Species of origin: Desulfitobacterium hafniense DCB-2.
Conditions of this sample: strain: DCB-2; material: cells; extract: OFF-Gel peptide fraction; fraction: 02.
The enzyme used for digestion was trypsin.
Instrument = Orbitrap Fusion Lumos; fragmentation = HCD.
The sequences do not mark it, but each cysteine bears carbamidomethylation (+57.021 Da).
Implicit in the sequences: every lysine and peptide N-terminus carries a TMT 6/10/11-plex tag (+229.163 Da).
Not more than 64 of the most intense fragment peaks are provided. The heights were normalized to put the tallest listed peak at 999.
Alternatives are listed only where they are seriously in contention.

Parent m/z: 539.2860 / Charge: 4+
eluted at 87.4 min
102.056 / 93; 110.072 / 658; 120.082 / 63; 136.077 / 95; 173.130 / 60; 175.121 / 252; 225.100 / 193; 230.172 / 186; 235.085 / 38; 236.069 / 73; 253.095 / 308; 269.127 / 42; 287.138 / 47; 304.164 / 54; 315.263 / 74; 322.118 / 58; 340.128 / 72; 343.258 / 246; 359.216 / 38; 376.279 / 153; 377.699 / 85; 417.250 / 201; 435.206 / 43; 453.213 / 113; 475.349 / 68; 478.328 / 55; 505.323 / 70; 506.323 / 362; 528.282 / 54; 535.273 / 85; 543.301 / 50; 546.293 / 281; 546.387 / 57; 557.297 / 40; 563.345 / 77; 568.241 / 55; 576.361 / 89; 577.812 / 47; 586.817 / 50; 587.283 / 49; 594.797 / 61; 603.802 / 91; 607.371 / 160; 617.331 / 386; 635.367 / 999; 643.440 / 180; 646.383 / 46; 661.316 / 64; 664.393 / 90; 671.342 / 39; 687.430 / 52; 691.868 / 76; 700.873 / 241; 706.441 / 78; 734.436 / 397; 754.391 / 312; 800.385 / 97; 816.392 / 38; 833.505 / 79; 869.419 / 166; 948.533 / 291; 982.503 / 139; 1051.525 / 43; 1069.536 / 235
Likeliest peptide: LYEVVDHSLDHAELER
Certainty: 99%
Modified residues: only the fixed ones; Molecular formula: C92[13C]4H149N24[15N]O31; Error: +9.0 ppm; Protein: Helicase domain protein (Dhaf_0637, B8FV56); Taxon: Desulfitobacterium hafniense
What each peak is:
ion	m/z
immonium E	102.056
immonium H	110.072
immonium Y	136.077
y1	175.121
int. HS	225.100
cleaved tag	230.172
int. DH	253.095
y2-NH3	287.138
y2	304.164
a1	315.263
int. DHS-H2O	322.118
int. DHS	340.128
b1	343.258
y6 2+	377.699
y3	417.250
int. DHSL	453.213
a2	478.328
b2	506.323
y4-H2O	528.282
y9 2+	535.273
b7 2+	543.301
y4	546.293
b8-H2O 2+	577.812
b8 2+	586.817
y10-H2O 2+	594.797
y10 2+	603.802
a3	607.371
y5	617.331
b3	635.367
y11 2+	661.316
b10-H2O 2+	691.868
b10 2+	700.873
a4	706.441
b4	734.436
y6	754.391
y14-NH3 2+	816.392
b5	833.505
y7	869.419
b6	948.533
y8	982.503
y9-H2O	1051.525
y9	1069.536